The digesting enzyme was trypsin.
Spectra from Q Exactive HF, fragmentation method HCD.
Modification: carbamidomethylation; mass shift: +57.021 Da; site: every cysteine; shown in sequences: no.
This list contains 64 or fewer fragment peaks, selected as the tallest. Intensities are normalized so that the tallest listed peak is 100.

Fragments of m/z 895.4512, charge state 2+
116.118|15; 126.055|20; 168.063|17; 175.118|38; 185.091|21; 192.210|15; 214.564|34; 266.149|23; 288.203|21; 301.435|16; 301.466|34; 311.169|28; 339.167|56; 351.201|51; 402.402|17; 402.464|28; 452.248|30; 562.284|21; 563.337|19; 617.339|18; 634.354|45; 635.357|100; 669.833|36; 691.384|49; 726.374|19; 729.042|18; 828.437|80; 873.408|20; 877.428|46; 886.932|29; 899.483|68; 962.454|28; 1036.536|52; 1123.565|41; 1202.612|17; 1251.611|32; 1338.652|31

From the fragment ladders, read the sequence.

The precursor ion at m/z 895.4512 carries charge 2+, so its neutral mass is 1788.888 Da.

Take water plus a proton (19.018) as the start and read the y series from the C-terminus:
y1 175.118: +156.100 = R
y2 288.203: +113.085 = L/I
y4 563.337: +275.134 = perhaps F + Q, or K + M(+15.99) (order unknown)
y5 691.384: +128.047 = Q
y6 828.437: +137.053 = H
y7 899.483: +71.046 = A
y8 1036.536: +137.053 = H
y9 1123.565: +87.029 = S
y10 1251.611: +128.046 = Q
y11 1338.652: +87.041 = S
Last y ion to whole peptide (MH+): 451.24 = unidentified residues

Beginning at a proton (1.007), read the b ions from the N-terminus:
b? 339.167: +338.160 = unidentified residues
b? 452.248: +113.081 = L/I
b? 962.454: +510.206 = unidentified residues

Together the steps give [gap 338.160]LSQSHAHQ[gap 275.134]LR, with each open stretch written as its mass. Read L as L or I.

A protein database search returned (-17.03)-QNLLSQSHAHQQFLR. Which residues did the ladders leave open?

(-17.03)-QNL accounts for the 338.160 gap (calc. 338.159).
QF accounts for the 275.134 gap (calc. 275.127).
Peptide mass: 1788.902 Da (calculated).

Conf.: 0.90
What each peak is: [(175.118, "y1"), (288.203, "y2"), (311.169, "a3"), (339.167, "b3"), (452.248, "b4"), (562.284, "y9^2"), (563.337, "y4"), (669.833, "y11^2"), (691.384, "y5"), (726.374, "y12^2"), (828.437, "y6"), (873.408, "b8-18"), (886.932, "prec-17^2"), (899.483, "y7"), (962.454, "b9"), (1036.536, "y8"), (1123.565, "y9"), (1251.611, "y10"), (1338.652, "y11")]